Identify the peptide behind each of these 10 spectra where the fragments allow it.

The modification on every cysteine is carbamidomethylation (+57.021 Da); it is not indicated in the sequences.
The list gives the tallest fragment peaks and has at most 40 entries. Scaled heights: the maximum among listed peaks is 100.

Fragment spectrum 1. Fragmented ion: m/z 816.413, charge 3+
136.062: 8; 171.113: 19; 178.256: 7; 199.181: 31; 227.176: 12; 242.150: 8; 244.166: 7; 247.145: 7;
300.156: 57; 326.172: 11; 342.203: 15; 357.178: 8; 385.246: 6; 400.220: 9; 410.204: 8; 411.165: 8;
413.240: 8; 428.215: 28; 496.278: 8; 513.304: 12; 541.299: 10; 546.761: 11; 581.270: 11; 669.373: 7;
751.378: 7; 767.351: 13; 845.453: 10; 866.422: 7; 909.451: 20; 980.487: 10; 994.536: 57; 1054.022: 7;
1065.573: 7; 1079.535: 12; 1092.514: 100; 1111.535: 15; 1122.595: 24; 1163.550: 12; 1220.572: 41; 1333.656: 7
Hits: no peptide assigned

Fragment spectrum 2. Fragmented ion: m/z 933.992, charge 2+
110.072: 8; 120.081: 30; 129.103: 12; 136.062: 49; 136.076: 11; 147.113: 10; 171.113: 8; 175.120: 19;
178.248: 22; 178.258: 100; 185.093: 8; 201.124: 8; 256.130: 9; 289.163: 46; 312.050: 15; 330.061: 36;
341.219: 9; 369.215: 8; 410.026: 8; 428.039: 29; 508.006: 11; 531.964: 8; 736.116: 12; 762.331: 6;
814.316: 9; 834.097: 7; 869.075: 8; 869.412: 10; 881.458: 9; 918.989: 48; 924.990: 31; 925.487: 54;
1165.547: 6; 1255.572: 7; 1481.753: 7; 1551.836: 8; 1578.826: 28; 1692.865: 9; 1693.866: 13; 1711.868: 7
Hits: none found

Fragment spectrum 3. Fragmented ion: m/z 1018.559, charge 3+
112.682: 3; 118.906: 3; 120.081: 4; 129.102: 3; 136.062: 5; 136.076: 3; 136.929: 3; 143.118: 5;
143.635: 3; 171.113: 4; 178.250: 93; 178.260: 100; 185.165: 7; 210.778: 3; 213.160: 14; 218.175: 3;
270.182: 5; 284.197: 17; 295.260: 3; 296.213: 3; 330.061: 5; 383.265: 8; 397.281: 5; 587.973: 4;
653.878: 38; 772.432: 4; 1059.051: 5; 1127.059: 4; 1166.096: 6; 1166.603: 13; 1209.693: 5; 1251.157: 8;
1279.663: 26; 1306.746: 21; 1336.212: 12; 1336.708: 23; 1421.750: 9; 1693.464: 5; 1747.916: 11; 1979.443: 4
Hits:
* IVAVIGAVVDVQFDEGLPPILNALEVQGR with a sodium ion in place of a proton (+21.982 Da); the site is not settled 0.40
Fragment assignments:
| m/z | ion |
|---|---|
| 772.43 | y7 |
| 1209.69 | y11 |
| 1306.75 | y12 |
| 653.88 | y12 2+ |
| 1059.05 | y19 2+ |
| 1166.10 | y21 2+ |
| 1251.16 | y23 2+ |
| 1279.66 | y24 2+ |
| 1336.21 | y25 2+ |
| 213.16 | b2 |
| 284.20 | b3 |
| 383.27 | b4 |
| 1747.92 | b17 |
| 185.17 | a2 |
| 270.18 | VAV internal |
| 120.08 | imm F |
| 1166.60 | y21 2+ isotope |
| 1336.71 | y25 2+ isotope |

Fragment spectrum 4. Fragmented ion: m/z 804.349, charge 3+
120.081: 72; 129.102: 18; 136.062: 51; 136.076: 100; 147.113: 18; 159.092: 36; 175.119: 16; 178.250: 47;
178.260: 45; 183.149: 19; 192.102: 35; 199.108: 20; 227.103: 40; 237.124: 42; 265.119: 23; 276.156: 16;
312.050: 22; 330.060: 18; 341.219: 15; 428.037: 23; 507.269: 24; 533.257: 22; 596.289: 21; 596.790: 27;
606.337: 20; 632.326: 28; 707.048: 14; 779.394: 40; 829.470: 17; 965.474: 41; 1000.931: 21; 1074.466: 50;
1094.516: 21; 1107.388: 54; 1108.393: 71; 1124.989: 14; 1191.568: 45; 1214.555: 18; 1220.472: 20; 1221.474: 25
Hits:
* YTFNEDEGELPEWFVQEEK with a sodium ion in place of a proton (+21.982 Da); the site is not settled 0.90
Fragment assignments:
| m/z | ion |
|---|---|
| 147.11 | y1 |
| 276.16 | y2 |
| 533.26 | y4 |
| 632.33 | y5 |
| 779.39 | y6 |
| 965.47 | y7 |
| 1094.52 | y8 |
| 1191.57 | y9 |
| 596.29 | y9 2+ |
| 265.12 | b2 |
| 1107.39 | b9 |
| 1220.47 | b10 |
| 129.10 | y1-H2O |
| 237.12 | a2 |
| 199.11 | PE-CO internal |
| 227.10 | PE internal |
| 120.08 | imm F |
| 136.08 | imm Y |
| 159.09 | imm W |
| 596.79 | y9 2+ isotope |
| 1108.39 | b9 isotope |
| 1221.47 | b10 isotope |

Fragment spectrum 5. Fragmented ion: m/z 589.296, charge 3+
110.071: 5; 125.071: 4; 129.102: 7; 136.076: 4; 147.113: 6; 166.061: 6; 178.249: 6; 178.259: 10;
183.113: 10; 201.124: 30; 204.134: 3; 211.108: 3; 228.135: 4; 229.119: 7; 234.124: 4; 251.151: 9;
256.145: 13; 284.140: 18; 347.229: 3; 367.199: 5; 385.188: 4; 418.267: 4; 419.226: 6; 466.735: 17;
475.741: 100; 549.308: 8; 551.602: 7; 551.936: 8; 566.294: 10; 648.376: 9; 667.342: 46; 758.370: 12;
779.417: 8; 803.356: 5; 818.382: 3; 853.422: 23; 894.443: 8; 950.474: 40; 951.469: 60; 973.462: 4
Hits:
* IHSVDLQAVGLEDYGK with a sodium ion in place of a proton (+21.982 Da); the site is not settled 0.40
Fragment assignments:
| m/z | ion |
|---|---|
| 147.11 | y1 |
| 204.13 | y2 |
| 367.20 | y3 |
| 803.36 | y7 |
| 973.46 | y9 |
| 758.37 | y14 2+ |
| 551.60 | y15 3+ |
| 251.15 | b2 |
| 129.10 | y1-H2O |
| 818.38 | y15-NH3 2+ |
| 110.07 | imm H |
| 136.08 | imm Y |
| 551.94 | y15 3+ isotope |

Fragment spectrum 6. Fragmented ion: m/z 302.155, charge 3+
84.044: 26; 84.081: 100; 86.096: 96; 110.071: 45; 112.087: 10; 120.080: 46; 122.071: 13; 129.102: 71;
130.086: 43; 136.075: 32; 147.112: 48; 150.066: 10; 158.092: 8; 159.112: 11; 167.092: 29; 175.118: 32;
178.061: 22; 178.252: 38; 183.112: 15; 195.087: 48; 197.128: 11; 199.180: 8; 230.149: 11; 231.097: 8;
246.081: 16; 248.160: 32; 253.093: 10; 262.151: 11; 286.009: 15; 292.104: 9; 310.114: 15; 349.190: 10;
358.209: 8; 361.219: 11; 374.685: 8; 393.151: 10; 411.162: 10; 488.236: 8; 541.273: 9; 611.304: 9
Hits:
* VGHDTFTK 0.99
Fragment assignments:
| m/z | ion |
|---|---|
| 147.11 | y1 |
| 248.16 | y2 |
| 611.30 | y5 |
| 374.69 | y6 2+ |
| 130.09 | y1-NH3 |
| 230.15 | y2-H2O |
| 129.10 | a2 |
| 310.11 | GHD internal |
| 411.16 | GHDT internal |
| 84.08 | imm K-NH3 |
| 110.07 | imm H |
| 120.08 | imm F |

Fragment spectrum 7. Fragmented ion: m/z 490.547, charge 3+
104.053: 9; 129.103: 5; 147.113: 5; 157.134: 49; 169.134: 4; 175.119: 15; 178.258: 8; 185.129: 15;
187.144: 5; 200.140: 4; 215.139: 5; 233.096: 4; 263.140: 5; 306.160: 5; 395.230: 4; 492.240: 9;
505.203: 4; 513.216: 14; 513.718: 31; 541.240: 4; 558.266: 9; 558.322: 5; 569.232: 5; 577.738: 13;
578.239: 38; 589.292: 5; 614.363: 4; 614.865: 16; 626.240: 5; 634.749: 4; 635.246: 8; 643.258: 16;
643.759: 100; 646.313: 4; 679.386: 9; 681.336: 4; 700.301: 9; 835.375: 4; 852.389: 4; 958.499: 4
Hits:
* ALMEGGENGPWMR with a sodium ion in place of a proton (+21.982 Da); the site is not settled 0.90
Fragment assignments:
| m/z | ion |
|---|---|
| 175.12 | y1 |
| 306.16 | y2 |
| 492.24 | y3 |
| 589.29 | y4 |
| 646.31 | y5 |
| 513.22 | y9 2+ |
| 577.74 | y10 2+ |
| 643.26 | y11 2+ |
| 185.13 | b2 |
| 634.75 | y11-NH3 2+ |
| 541.24 | b6-H2O |
| 157.13 | a2 |
| 104.05 | imm M |

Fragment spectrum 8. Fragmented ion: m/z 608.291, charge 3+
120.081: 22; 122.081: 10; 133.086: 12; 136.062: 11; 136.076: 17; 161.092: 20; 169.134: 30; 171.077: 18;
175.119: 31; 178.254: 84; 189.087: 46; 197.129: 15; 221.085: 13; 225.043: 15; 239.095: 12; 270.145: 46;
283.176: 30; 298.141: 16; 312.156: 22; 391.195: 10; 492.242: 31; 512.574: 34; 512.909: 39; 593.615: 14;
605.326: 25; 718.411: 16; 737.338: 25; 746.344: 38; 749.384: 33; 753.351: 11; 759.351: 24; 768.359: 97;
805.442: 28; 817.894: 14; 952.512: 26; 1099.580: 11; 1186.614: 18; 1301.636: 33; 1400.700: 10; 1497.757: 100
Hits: not identified

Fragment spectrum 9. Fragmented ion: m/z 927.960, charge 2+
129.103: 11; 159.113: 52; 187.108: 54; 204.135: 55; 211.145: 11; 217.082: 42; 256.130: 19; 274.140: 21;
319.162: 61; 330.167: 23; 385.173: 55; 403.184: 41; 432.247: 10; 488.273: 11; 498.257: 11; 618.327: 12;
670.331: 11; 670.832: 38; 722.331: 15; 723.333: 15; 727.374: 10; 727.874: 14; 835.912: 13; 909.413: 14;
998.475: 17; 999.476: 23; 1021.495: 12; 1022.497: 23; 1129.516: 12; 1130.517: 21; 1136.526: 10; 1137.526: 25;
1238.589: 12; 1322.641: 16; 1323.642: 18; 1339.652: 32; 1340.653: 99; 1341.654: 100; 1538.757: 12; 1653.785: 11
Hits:
* SVSELPIMHQDWLN(deam)GK 0.99
Fragment assignments:
| m/z | ion |
|---|---|
| 204.14 | y2 |
| 319.16 | y3 |
| 432.25 | y4 |
| 618.33 | y5 |
| 998.48 | y8 |
| 1129.52 | y9 |
| 1339.65 | y11 |
| 670.33 | y11 2+ |
| 187.11 | b2 |
| 274.14 | b3 |
| 403.18 | b4 |
| 129.10 | y1-H2O |
| 256.13 | b3-H2O |
| 385.17 | b4-H2O |
| 498.26 | b5-H2O |
| 159.11 | a2 |
| 211.15 | LP internal |
| 217.08 | SE internal |
| 330.17 | SEL internal |
| 722.33 | PIMHQD internal |

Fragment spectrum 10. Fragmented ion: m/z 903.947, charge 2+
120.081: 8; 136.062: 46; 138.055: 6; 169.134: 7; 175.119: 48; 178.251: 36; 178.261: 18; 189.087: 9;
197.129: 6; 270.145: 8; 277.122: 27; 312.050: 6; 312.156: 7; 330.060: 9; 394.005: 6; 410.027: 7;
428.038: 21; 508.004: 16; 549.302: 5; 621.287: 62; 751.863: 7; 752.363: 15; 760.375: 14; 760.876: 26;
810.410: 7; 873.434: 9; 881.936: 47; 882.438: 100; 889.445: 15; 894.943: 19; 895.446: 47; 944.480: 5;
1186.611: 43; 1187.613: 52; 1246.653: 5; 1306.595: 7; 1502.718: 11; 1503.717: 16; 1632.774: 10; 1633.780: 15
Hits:
* TSVPVDSFFSLLTSER with a sodium ion in place of a proton (+21.982 Da) (unlocalised) 0.40
Fragment assignments:
| m/z | ion |
|---|---|
| 175.12 | y1 |
| 1186.61 | y10 |
| 760.38 | y13 2+ |
| 189.09 | b2 |
| 621.29 | b6 |
| 1632.77 | b15 |
| 1306.60 | y11-NH3 |
| 1502.72 | y13-NH3 |
| 751.86 | y13-NH3 2+ |
| 270.15 | b3-H2O |
| 894.94 | precursor-H2O 2+ |
| 120.08 | imm F |
| 1187.61 | y10 isotope |
| 1503.72 | y13-NH3 isotope |
| 1633.78 | b15 isotope |

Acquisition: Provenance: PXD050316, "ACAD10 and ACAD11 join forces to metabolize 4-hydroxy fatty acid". Sample: Homo sapiens. The sample: material: cell lysate affinity pull-down; extract: anti-HA pull-down. The sample was digested using trypsin. Recorded with HCD fragmentation (instrument: Orbitrap Fusion Lumos).